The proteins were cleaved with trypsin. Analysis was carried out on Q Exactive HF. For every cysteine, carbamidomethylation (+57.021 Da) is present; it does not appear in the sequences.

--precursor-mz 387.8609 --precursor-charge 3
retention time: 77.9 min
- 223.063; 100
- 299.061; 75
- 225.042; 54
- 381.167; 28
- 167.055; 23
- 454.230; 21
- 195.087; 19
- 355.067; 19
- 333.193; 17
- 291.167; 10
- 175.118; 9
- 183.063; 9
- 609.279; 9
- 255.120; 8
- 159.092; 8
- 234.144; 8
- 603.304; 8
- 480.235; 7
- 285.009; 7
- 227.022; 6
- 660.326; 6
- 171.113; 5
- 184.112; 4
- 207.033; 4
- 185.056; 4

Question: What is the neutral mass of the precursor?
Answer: In daltons, 1160.561, from (m/z − 1.00728) × 3.

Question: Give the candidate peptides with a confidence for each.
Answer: GHWVEVYGSK
ID confidence: high

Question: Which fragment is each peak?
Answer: 234.144 [y2], 291.167 [y3], 454.230 [y4], 195.087 [b2], 381.167 [b3], 480.235 [b4], 609.279 [b5], 159.092 [immonium W]